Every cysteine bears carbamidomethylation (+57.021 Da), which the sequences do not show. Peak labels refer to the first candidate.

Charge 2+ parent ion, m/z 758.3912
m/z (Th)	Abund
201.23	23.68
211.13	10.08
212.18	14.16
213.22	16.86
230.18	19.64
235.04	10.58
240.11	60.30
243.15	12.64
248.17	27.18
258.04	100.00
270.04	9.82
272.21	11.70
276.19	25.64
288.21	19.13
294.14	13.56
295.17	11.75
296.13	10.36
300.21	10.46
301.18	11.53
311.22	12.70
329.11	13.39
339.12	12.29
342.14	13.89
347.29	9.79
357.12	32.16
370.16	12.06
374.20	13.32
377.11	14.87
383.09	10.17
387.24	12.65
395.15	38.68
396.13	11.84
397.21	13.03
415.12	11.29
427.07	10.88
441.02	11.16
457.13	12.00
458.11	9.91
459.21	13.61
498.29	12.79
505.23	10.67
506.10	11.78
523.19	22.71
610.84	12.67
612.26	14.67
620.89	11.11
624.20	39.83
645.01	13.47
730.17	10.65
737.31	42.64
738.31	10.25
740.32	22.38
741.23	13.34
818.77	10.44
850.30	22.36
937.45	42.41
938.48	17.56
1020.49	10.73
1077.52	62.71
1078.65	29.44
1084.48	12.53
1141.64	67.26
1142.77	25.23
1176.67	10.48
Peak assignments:
- 248.17: y2 +TK
- 395.15: y3 +F
- 523.19: y4 +Q
- 624.20: y5 +T
- 737.31: y6 +L
- 850.30: y7 +I
- 937.45: y8 +S
- 1084.48: y9 +M(ox)
- 1141.64: y10 +G
- 620.89: y11++ +V
- 276.19: b3 +SST
- 377.11: y3-H2O
- 505.23: y4-H2O
- 506.10: y4-NH3
- 258.04: b3-H2O
- 357.12: b4-H2O
- 396.13: y3 iso1
- 738.31: y6 iso1
- 938.48: y8 iso1
- 1142.77: y10 iso1
Top hit: SSTVGM(ox)SILTQFTK
Chance of being right: 0.99
Modifications: oxidation on M6
Molecular formula: C65H110N16O23S
Monoisotopic mass: 1514.7650 Da
Mass error: +1.8 ppm
Matched intensity: 46%
Cleavages seen: 10 of 13
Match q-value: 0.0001
Protein: Imidazole glycerol phosphate synthase subunit HisH (hisH, O34565)
Protein's organism: Bacillus subtilis
Neutral mass: 1514.768 Da
Order not shown by the fragments: S1-T3, T13-K14

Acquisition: Sample origin: Bacillus subtilis subsp. subtilis NCIB 3610 = ATCC 6051 = DSM 10. Experimental condition: strain: NCIB 3610; material: pellicle biofilm cells; time: 32 h. Cleavage enzyme: trypsin. These are HCD spectra. MS2 resolution: low (0.5 m/z tolerance).